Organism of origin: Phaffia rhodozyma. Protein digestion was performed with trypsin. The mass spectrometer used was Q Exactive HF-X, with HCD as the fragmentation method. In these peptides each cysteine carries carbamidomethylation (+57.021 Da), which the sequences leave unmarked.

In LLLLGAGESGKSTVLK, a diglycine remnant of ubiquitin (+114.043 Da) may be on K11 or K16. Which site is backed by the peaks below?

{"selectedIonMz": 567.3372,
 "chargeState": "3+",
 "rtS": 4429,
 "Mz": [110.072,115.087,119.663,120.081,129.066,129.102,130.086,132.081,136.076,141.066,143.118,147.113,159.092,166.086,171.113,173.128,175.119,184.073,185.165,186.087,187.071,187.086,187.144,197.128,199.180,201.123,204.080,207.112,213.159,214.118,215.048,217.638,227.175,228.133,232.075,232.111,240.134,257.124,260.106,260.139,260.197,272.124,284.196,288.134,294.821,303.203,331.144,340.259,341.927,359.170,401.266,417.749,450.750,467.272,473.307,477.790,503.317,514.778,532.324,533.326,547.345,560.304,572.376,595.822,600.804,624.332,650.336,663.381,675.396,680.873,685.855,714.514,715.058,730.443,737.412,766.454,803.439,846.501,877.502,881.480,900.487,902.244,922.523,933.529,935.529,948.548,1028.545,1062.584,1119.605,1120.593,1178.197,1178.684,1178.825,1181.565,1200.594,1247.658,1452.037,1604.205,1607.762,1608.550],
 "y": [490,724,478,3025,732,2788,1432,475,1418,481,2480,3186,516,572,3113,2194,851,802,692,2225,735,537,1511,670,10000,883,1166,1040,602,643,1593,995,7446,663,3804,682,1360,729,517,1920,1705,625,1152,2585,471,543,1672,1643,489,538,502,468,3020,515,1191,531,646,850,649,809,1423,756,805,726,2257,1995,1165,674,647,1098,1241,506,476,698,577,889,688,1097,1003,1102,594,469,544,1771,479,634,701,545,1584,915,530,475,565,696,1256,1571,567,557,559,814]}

The site is K11: LLLLGAGESGK[GG]STVLK. Agreement with y1 at 147.113, y2 at 260.197 and y5 at 547.345 is found for K11 but not for K16.

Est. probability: 0.99
Assignments:
  199.180 a2
  227.175 b2
  147.113 y1
  129.102 y1-H2O
  186.087 int GAG
  624.332 y12^2
  933.529 y8
  260.197 y2
  340.259 b3
  1119.605 y10
  1247.658 y12
  130.086 y1-NH3
  547.345 y5
  284.196 int LLG
  680.873 y13^2
  846.501 y7
  560.304 y10^2
  595.822 y11^2
  737.412 y14^2
  1062.584 y9
  467.272 y8^2
Probably mixed in: ACVAVGDFDGHVGLGVK [z=3] - b2 232.075, y3 303.203, b3 331.144, y5 473.307, y6 572.376, y8 766.454, y9 881.480, y10 1028.545, y12 1200.594